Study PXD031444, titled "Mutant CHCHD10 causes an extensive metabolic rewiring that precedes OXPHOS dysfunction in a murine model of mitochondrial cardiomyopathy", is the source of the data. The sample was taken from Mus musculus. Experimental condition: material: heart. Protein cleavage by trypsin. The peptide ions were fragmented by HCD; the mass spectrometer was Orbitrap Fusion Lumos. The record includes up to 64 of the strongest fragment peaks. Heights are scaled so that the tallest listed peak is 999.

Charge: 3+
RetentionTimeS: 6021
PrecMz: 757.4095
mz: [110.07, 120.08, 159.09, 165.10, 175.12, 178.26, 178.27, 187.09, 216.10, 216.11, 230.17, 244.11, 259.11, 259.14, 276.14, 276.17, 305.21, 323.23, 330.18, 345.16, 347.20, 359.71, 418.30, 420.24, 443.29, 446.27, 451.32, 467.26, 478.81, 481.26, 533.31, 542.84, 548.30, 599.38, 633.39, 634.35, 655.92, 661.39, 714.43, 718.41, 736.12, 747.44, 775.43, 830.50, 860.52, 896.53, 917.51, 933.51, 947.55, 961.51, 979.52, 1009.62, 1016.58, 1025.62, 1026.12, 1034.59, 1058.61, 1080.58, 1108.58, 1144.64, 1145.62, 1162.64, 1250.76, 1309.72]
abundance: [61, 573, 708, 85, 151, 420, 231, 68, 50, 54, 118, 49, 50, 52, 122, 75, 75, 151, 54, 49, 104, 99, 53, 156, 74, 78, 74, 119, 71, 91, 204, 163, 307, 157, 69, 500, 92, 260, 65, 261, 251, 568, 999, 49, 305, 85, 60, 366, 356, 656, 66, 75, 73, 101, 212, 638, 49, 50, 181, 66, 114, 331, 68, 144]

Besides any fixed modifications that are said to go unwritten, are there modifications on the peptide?
Affirmative: a TMTpro tag on the N-terminus.

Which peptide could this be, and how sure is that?
[+304.2071]-DQLGGWFQSSLLTSVATR (prob. 99%)

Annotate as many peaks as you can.
175.12 -> y1 +R, 276.17 -> y2 +T, 347.20 -> y3 +A, 446.27 -> y4 +V, 533.31 -> y5 +S, 634.35 -> y6 +T, 747.44 -> y7 +L, 860.52 -> y8 +L, 947.55 -> y9 +S, 1034.59 -> y10 +S, 1162.64 -> y11 +Q, 1309.72 -> y12 +F, 420.24 -> b1 +[+304.2071]-D, 548.30 -> b2 +Q, 661.39 -> b3 +L, 718.41 -> b4 +G, 775.43 -> b5 +G, 961.51 -> b6 +W, 1108.58 -> b7 +F, 259.14 -> y2-17, 330.18 -> y3-17, 165.10 -> y3-18^2+, 1016.58 -> y10-18, 1144.64 -> y11-18, 1145.62 -> y11-17, 633.39 -> a3, 933.51 -> a6, 1080.58 -> a7, 216.10 -> internal-QS, 216.11 -> internal-GW-28, 244.11 -> internal-GW, 276.14 -> internal-FQ, 120.08 -> immonium F, 159.09 -> immonium W, 305.21 -> intact tag

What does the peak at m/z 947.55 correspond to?
m/z 947.55 is assigned as y9, that is, the last 9 residues (SLLTSVATR), charge 1+.

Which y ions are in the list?
y1, y2, y3, y4, y5, y6, y7, y8, y9, y10, y11 and y12.